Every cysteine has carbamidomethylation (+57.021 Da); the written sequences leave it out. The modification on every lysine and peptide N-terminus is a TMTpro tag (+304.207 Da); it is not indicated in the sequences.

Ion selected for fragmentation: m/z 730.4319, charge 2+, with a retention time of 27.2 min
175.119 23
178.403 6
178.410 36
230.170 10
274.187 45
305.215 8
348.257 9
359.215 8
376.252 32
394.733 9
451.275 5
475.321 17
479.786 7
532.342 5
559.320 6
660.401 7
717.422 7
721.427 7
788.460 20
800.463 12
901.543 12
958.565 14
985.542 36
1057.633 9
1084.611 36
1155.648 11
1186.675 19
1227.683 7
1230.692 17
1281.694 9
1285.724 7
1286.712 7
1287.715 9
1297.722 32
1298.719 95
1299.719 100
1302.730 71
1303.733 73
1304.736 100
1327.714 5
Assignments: 175.119 is y1 | 274.187 is y2 | 305.215 is cleaved tag | 348.257 is a1 | 376.252 is b1 | 475.321 is b2 | 532.342 is b3 | 559.320 is y5 | 660.401 is b4 | 717.422 is b5 | 721.427 is p-H2O++ | 788.460 is b6 | 800.463 is y8 | 901.543 is b7 | 958.565 is b8 | 985.542 is y10 | 1057.633 is b9 | 1084.611 is y11 | 1186.675 is b10
Sequence: AVGQGALGVEVR [0.99]
Elemental formula: C57[13C]7H111N17[15N]2O19; Theoretical neutral mass: 1458.8479 Da; Precursor mass error: +0.9 ppm; Explained intensity: 34%; Bond coverage: 11 of 11; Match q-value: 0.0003; Peptide ends: one end was not made by the enzyme

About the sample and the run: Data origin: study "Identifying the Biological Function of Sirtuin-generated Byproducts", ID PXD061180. The specimen is from Homo sapiens. Conditions of this sample: strain: HCT116; material: cell lysate; extract: soluble fraction after 48-58 °C heat gradient; multiplexed treatments: water control, O-acetyl-ADP-ribose, ADP-ribose, nicotinamide, NAD, AMP (1 mM each). Digestion enzyme: trypsin. Acquired on Orbitrap Fusion Lumos with HCD.